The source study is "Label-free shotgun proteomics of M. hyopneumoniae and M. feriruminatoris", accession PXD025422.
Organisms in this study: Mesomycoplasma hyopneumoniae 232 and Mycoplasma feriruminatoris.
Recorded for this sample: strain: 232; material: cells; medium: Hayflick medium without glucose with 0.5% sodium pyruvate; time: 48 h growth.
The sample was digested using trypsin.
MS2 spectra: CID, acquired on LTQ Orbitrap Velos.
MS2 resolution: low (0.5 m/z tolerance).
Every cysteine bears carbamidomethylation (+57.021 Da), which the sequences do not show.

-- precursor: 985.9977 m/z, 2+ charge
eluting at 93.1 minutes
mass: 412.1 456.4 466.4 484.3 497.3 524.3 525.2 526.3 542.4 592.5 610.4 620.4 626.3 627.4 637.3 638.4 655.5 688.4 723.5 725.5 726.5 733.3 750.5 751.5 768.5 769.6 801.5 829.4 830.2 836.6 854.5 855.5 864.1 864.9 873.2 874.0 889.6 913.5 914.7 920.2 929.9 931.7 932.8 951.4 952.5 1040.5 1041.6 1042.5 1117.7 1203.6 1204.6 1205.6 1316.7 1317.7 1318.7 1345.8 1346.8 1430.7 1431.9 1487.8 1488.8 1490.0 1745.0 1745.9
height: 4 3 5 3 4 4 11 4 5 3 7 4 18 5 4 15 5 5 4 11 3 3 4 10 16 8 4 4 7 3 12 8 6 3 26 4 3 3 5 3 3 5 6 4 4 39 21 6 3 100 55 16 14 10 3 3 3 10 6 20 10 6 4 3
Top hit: IISGLGNIYADEVCFATK [99%]
Formula: C88H139N21O28S
Theoretical neutral mass: 1969.9819 Da
Precursor mass error: -0.5 ppm
Bonds covered: 10 of 17
Protein: Foramidopyrimidine DNA glycosylase (fpg, Q5ZZW2)
Residues: 165-182
Order not fixed by the main ion series: G4-L5, A10-D11, C14-K18
Labelled peaks: 1203.6 (y10), 1204.6 (y10 M+1), 1040.5 (y9), 873.2 (y16²⁺), 1041.6 (y9 M+1), 1487.8 (y13), 626.3 (y5), 768.5 (b8), 638.4 (b7-NH3), 1316.7 (y11), 854.5 (y7), 725.5 (y6), 1430.7 (y12), 1317.7 (y11 M+1), 751.5 (b8-NH3), 855.5 (y7 M+1), 769.6 (b8 M+1), 1431.9 (y12 M+1), 931.7 (b9), 914.7 (b9-NH3), 655.5 (b7), 829.4 (y15²⁺), 951.4 (y8-H2O), 750.5 (b8-H2O), 1745.0 (y16), 1745.9 (y16 M+1), 726.5 (y6 M+1), 1345.8 (b13), 1346.8 (b13 M+1), 456.4 (a5), 1117.7 (b11), 913.5 (b9-H2O), 484.3 (b5)